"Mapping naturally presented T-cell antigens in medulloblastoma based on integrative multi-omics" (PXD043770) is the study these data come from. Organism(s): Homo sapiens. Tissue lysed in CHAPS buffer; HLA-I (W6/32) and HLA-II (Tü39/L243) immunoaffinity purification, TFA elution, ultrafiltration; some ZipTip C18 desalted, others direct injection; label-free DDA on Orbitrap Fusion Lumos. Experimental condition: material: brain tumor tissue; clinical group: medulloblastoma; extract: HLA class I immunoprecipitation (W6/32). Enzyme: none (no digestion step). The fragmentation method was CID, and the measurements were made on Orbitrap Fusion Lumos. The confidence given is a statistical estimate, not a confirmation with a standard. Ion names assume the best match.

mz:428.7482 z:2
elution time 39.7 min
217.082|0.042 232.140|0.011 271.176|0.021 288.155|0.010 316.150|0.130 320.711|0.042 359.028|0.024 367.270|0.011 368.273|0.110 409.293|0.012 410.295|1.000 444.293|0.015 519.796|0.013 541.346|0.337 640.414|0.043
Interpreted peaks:
ion	m/z
b2	217.082
y2	232.140
y5 2+	271.176
a3	288.155
b3	316.150
y6 2+	320.711
y4	444.293
y5	541.346
y6	640.414
Peptide: TDVPVIGR (confidence 85%); else SEVPVARV (confidence 15%)
Different peptides fit this precursor.
Modifications: none | Chemical formula: C37H65N11O12 | Precursor mass error: +0.5 ppm | Bond coverage: 4 of 7 | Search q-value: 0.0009 | Protein: Solute carrier family 35 member E2B (SLC35E2B, P0CK96) | Protein's organism: Homo sapiens | Residues the ladder does not order: T1-D2, V5-I6, G7-R8